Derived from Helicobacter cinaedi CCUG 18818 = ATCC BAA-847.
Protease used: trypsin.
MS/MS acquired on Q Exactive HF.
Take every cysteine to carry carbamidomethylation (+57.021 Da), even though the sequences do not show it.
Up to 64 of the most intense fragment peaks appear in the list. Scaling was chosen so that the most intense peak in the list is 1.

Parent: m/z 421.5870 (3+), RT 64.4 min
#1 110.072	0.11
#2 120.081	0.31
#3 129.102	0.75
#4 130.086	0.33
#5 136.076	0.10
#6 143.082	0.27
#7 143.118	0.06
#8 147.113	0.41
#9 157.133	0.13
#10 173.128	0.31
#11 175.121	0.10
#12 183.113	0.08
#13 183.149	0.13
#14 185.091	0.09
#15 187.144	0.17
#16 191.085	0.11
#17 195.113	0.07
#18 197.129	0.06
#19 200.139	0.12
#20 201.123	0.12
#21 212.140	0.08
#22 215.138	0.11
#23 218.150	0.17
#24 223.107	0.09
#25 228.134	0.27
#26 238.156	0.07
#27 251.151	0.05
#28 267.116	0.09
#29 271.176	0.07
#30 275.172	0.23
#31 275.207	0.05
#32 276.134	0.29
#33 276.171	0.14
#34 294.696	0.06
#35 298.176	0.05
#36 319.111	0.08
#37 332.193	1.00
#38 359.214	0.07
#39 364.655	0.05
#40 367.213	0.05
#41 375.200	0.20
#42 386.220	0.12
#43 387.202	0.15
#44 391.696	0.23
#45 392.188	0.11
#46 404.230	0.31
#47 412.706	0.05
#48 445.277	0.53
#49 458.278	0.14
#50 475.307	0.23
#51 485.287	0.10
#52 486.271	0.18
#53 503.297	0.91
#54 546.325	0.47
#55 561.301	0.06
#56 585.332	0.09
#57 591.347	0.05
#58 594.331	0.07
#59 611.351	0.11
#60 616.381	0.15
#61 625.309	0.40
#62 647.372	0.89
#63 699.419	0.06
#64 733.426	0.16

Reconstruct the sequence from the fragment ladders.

The precursor m/z of 421.5870 at charge 3+ translates to a neutral mass of 1261.739 Da.

y series | from C-terminus | start H2O + H+ (19.018):
y1 147.113: +128.095 = K
y2 218.150: +71.037 = A
y3 275.172: +57.022 = G
y4 332.193: +57.021 = G
y5 445.277: +113.084 = L/I
y6 546.325: +101.048 = T
y7 647.372: +101.047 = T
Delta mass, final y ion to intact peptide (MH+): 615.37 = an unread stretch

The b-ion series, read from the N-terminus, with a start of 1.007 (one proton):
b2 276.171: +275.164 = perhaps F + K (order unknown)
b3 404.230: +128.059 = Q
b4 503.297: +99.067 = V
b5 616.381: +113.084 = L/I

Partial sequence: {275.164}QVLTTLGGAK. L is written for L/I.

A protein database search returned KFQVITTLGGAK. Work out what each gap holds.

275.164 = KF (calculated 275.163)
Total: 1261.739 Da calculated, 1261.739 Da from the precursor.

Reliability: secure, 99%
Peak identities:
imm F	120.08
y1-H2O	129.10
y1-NH3	130.09
y1	147.11
int. IT-CO	187.14
int. IT-H2O	197.13
y2-H2O	200.14
y2-NH3	201.12
int. IT	215.14
y2	218.15
int. QV	228.13
y3	275.17
int. FQ	276.13
b2	276.17
y4	332.19
b6++	359.21
int. FQV	375.20
b3-H2O	386.22
b3-NH3	387.20
b3	404.23
y5	445.28
b4-H2O	485.29
b4-NH3	486.27
b4	503.30
y6	546.33
b5	616.38
y7	647.37
b6-H2O	699.42